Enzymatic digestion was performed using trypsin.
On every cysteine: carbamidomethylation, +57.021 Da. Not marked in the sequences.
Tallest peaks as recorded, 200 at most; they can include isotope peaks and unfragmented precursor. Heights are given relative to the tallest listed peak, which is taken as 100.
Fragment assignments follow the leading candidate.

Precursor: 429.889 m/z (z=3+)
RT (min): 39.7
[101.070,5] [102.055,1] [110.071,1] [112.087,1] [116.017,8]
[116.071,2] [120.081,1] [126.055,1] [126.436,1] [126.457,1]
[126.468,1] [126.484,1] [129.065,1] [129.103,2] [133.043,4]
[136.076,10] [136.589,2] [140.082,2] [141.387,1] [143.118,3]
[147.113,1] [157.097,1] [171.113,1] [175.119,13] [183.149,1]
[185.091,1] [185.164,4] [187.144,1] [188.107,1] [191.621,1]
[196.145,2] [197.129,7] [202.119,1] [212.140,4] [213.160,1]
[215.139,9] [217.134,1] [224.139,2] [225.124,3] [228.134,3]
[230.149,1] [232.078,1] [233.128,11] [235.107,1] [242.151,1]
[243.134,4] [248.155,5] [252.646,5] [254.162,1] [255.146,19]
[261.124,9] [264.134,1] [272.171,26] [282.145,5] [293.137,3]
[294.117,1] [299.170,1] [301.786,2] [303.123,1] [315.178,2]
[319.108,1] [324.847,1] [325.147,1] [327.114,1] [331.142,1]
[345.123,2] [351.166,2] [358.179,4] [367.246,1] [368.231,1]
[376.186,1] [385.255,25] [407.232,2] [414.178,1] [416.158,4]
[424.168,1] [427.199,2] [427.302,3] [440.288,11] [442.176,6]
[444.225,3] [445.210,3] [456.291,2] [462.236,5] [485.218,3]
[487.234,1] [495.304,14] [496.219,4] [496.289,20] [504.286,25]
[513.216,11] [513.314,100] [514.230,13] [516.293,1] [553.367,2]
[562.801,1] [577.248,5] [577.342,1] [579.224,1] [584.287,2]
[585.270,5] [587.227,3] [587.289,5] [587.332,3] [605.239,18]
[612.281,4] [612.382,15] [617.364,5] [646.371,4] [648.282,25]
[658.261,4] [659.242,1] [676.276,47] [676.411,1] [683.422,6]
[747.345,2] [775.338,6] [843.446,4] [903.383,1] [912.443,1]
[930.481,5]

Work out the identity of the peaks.
y1 +R: 175.119
y2 +P: 272.171
y2++: 136.589
y3 +L: 385.255
y4 +Q: 513.314
y5 +V: 612.382
y6 +A: 683.422
y7 +C: 843.446
y8 +S: 930.481
y10++ +PP: 562.801
b2 +YP: 261.124
b3 +P: 358.179
b4 +S: 445.210
b5 +C: 605.239
b6 +A: 676.276
b7 +V: 775.338
y2-H2O: 254.162
y2-NH3: 255.146
y3-H2O: 367.246
y3-NH3: 368.231
y4-H2O: 495.304
y4-NH3: 496.289
b4-H2O: 427.199
b5-H2O: 587.227
b6-H2O: 658.261
a2: 233.128
a5: 577.248
a6: 648.282
a7: 747.345
int(AV-CO): 143.118
int(PS-CO): 157.097
int(AV): 171.113
int(PS): 185.091
int(VQ): 228.134
int(QL): 242.151
int(PPS-H2O): 264.134
int(PPS): 282.145
int(AVQ): 299.170
int(SCA): 319.108
int(PSC-H2O): 327.114
int(CAV): 331.142
int(PSC): 345.123
int(PSCA): 416.158
int(PPSC): 442.176
int(PPSCA): 513.216
int(PPSCAV): 612.281
immonium Q: 101.070
immonium R-NH3: 112.087
immonium C(cam): 133.043
immonium Y: 136.076

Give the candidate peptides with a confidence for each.
YPPSCAVQLPR - 99%

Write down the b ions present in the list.
b2, b3, b4, b5, b6 and b7.